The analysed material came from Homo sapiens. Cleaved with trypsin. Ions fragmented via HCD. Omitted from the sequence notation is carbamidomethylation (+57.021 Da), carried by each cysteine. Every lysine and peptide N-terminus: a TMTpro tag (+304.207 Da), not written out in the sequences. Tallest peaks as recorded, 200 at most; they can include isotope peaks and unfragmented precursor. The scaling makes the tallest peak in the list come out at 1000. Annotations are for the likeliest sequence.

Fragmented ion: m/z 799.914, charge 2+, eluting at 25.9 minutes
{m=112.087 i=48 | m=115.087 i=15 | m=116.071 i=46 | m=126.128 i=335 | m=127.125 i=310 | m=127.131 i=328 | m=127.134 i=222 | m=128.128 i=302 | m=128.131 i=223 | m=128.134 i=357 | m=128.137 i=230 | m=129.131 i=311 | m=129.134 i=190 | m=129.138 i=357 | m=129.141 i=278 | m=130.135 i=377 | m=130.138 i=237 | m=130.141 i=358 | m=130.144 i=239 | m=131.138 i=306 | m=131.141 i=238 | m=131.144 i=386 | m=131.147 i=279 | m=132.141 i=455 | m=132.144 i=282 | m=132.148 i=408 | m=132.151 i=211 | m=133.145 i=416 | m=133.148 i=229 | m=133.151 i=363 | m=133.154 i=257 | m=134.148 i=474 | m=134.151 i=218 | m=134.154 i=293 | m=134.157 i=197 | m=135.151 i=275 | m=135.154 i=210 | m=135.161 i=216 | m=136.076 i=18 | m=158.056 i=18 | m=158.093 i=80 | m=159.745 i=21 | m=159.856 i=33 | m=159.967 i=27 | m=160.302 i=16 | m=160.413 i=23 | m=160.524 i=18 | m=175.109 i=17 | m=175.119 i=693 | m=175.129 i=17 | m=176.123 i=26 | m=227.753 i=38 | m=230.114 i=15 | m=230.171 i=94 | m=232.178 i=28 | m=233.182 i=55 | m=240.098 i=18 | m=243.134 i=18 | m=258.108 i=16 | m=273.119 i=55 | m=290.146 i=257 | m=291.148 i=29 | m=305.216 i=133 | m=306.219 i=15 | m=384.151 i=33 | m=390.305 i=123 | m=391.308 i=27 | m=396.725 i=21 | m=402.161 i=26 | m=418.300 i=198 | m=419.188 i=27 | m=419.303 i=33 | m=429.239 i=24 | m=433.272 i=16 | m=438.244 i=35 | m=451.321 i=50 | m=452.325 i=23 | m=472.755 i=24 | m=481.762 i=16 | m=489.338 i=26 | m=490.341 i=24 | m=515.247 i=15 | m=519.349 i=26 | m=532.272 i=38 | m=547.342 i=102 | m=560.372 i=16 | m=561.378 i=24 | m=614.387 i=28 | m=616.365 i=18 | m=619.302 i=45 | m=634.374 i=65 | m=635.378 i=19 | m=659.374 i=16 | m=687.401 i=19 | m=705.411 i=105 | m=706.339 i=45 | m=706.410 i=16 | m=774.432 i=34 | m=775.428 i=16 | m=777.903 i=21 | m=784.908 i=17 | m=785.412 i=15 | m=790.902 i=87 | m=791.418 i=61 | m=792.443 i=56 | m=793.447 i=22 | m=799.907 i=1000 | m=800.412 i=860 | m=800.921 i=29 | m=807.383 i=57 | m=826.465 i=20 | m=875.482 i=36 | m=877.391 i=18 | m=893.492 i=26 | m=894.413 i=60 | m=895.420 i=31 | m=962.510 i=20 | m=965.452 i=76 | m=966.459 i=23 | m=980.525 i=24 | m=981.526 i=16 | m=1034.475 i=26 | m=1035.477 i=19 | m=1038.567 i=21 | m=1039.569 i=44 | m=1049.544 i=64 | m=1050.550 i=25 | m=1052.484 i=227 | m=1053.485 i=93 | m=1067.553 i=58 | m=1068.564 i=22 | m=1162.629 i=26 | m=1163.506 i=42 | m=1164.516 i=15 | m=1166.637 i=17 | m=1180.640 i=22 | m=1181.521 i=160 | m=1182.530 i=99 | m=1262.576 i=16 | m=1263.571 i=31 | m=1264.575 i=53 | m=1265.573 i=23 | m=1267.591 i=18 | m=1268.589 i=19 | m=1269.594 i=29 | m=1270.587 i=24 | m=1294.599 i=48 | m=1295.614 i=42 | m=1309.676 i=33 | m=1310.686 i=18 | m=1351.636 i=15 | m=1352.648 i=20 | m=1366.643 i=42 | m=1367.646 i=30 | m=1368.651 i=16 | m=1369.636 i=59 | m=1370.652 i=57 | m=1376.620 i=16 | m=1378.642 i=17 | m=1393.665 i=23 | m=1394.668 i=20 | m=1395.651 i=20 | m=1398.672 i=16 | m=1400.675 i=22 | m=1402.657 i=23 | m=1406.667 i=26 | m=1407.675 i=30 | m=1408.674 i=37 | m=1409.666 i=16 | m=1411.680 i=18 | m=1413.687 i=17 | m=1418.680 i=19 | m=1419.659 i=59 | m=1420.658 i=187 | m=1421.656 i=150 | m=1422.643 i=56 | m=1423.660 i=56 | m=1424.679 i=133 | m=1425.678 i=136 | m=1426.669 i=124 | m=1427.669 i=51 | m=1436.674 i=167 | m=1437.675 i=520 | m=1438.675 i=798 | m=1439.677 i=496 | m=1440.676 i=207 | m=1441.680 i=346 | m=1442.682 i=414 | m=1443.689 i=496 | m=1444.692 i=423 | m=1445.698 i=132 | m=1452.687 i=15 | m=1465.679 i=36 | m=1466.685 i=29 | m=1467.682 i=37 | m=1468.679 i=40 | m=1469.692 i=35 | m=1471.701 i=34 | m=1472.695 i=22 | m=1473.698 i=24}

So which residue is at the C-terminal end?
R, arginine.

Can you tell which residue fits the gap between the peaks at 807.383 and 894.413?
The gap equals 87.030 and corresponds to serine (S), which has a residue mass of 87.032.

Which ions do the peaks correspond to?
175.119 y1 +R, 290.146 y2 +D, 419.188 y3 +E, 532.272 y4 +L, 619.302 y5 +S, 706.339 y6 +S, 807.383 y7 +T, 894.413 y8 +S, 965.452 y9 +A, 1052.484 y10 +S, 1181.521 y11 +E, 418.300 b1 +L, 547.342 b2 +E, 634.374 b3 +S, 705.411 b4 +A, 792.443 b5 +S, 893.492 b6 +T, 980.525 b7 +S, 1067.553 b8 +S, 1180.640 b9 +L, 1309.676 b10 +E, 158.093 y1-NH3, 273.119 y2-NH3, 402.161 y3-NH3, 515.247 y4-NH3, 877.391 y8-NH3, 1034.475 y10-H2O, 1163.506 y11-H2O, 616.365 b3-H2O, 687.401 b4-H2O, 774.432 b5-H2O, 875.482 b6-H2O, 962.510 b7-H2O, 1049.544 b8-H2O, 1162.629 b9-H2O, 390.305 a1, 519.349 a2, 790.902 precursor-H2O++, 112.087 imm. R-NH3, 305.216 whole tag, 126.128 reporter ion, 127.125 reporter ion, 127.131 reporter ion, 127.134 reporter ion, 128.128 reporter ion, 128.131 reporter ion, 128.134 reporter ion, 128.137 reporter ion, 129.131 reporter ion, 129.134 reporter ion, 129.138 reporter ion, 129.141 reporter ion, 130.135 reporter ion, 130.138 reporter ion, 130.141 reporter ion, 130.144 reporter ion, 131.138 reporter ion, 131.141 reporter ion, 131.144 reporter ion, 131.147 reporter ion, 132.141 reporter ion, 132.144 reporter ion, 132.148 reporter ion, 132.151 reporter ion, 133.145 reporter ion, 133.148 reporter ion, 133.151 reporter ion, 133.154 reporter ion, 134.148 reporter ion, 134.151 reporter ion, 134.154 reporter ion, 134.157 reporter ion, 135.151 reporter ion, 135.154 reporter ion, 135.161 reporter ion, 176.123 y1 iso1, 291.148 y2 iso1, 306.219 whole tag iso1, 391.308 a1 iso1, 419.303 b1 iso1, 635.378 b3 iso1, 706.410 b4 iso1, 793.447 b5 iso1, 895.420 y8 iso1, 966.459 y9 iso1, 981.526 b7 iso1, 1035.477 y10-H2O iso1, 1050.550 b8-H2O iso1, 1053.485 y10 iso1, 1068.564 b8 iso1, 1164.516 y11-H2O iso1, 1182.530 y11 iso1, 1310.686 b10 iso1

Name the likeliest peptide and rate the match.
LESASTSSLEDR
Match probability: 99%

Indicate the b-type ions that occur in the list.
b1, b2, b3, b4, b5, b6, b7, b8, b9 and b10.

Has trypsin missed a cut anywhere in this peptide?
None were missed.

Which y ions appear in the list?
y1, y2, y3, y4, y5, y6, y7, y8, y9, y10 and y11.

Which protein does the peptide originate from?
Pre-mRNA-splicing factor CWC25 homolog (CWC25, Q9NXE8), residues 392 to 403.